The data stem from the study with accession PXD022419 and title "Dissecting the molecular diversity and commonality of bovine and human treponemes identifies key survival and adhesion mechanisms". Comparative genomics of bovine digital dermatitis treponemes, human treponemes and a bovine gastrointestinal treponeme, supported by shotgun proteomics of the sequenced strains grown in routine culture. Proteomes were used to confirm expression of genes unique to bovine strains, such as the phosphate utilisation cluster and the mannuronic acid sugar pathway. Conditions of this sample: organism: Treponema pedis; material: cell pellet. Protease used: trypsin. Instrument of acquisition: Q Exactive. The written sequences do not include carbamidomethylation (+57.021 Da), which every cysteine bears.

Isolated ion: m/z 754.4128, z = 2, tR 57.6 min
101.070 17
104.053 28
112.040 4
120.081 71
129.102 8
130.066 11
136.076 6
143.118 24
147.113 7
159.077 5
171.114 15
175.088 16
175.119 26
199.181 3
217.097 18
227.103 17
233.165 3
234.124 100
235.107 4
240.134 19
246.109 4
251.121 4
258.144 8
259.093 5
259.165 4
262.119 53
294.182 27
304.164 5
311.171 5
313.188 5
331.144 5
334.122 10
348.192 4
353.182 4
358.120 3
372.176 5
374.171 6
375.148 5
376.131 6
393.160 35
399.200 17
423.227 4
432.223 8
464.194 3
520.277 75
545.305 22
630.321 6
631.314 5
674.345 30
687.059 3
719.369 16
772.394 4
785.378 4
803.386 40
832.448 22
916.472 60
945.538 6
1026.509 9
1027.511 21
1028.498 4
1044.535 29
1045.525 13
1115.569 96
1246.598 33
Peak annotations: 147.113 -> y1+ +K | 294.182 -> y2+ +F | 423.227 -> y3+ +E | 520.277 -> y4+ +P | 719.369 -> y6+ +AQ | 832.448 -> y7+ +I | 945.538 -> y8+ +I | 171.114 -> b2+ +GL | 258.144 -> b3+ +S | 129.102 -> y1-H2O+ | 630.321 -> y5-H2O+ | 631.314 -> y5-NH3+ | 240.134 -> b3-H2O+ | 311.171 -> b4-H2O+ | 143.118 -> a2+ | 246.109 -> int(SAS) | 313.188 -> int(IAQ) | 348.192 -> int(SFI) | 374.171 -> int(PEF) | 101.070 -> immonium Q | 120.081 -> immonium F
Rank 1: GLSASFIIAQPEFK
Certainty: 0.99
Elemental formula: C71H110N16O20; Calculated mass: 1506.8082 Da; Mass error: +1.9 ppm; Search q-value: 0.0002; Protein: Alpha-2-macroglobulin domain-containing protein (TPE_2584, S6A540); Location: 131-144; Measured neutral mass: 1506.811 Da; Stretches of unproven order: G1-L2, A4-F6, A9-Q10
Likely also present: NFMAQLEELQER (2+), giving 175.119 -> y1+ | 262.119 -> b2+ | 304.164 -> y2+ | 393.160 -> b3+ | 432.223 -> y3+ | 464.194 -> b4+ | 545.305 -> y4+ | 674.345 -> y5+ | 803.386 -> y6+ | 916.472 -> y7+ | 1044.535 -> y8+ | 1115.569 -> y9+